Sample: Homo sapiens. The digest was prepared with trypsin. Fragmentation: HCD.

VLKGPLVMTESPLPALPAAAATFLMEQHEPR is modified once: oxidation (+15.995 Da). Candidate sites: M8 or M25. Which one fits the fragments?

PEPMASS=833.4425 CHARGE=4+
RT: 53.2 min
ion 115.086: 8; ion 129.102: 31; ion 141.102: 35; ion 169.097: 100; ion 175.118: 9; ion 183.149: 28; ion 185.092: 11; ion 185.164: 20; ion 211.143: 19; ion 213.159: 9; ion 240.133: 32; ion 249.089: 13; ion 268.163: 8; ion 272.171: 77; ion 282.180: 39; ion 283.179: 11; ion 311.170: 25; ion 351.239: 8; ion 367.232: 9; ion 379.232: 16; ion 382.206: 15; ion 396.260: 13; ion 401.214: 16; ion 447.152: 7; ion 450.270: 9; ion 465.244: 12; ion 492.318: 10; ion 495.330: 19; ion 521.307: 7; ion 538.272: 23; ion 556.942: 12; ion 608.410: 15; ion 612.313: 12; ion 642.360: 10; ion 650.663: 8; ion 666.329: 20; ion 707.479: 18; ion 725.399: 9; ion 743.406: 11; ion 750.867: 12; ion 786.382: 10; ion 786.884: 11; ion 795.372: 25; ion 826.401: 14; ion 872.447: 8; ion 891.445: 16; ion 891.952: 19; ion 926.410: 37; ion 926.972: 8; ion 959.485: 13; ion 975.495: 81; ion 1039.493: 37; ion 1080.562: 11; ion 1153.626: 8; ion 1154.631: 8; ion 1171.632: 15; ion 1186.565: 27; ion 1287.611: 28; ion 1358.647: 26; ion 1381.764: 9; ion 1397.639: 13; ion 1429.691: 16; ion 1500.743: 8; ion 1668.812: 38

Position of the modification: M8. Written out: VLKGPLVM[Oxidation]TESPLPALPAAAATFLMEQHEPR. y18^2 at 975.495, y8 at 1039.493 and y15 at 1668.812: consistent with M8, not with M25.

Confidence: 99%
Peaks accounted for:
ion	m/z
internal-PA	169.097
y18^2	975.495
y2	272.171
internal-LPA	282.180
y15	1668.812
y8	1039.493
y7	926.410
internal-PA-28	141.102
internal-PAA	240.133
internal-PL-28	183.149
y10	1287.611
y9	1186.565
y11	1358.647
internal-PAAA	311.170
y6	795.372
y4	538.272
y5	666.329
a2	185.164
internal-PL	211.143
y16^2 13C	891.952
b5	495.330
b7	707.479
internal-PLPA	379.232
y3	401.214
y12	1429.691
y16^2	891.445
internal-PAAAA	382.206
b6	608.410
b11	1171.632
y15-17^2	826.401
internal-LKGP	396.260
internal-M[Oxidation]T	249.089
y13^2	750.867
y15^3	556.942
internal-SP	185.092
y20^2	1080.562
y14^2 13C	786.884
internal-PLPAL	492.318
y14^2	786.382
b13	1381.764
internal-GPLV	367.232
internal-PALPA	450.270
b2	213.159
y1	175.118
b11-18 13C	1154.631
internal-GPL	268.163
y18^3	650.663
b11-18	1153.626
y17^2	926.972
internal-PALPAA	521.307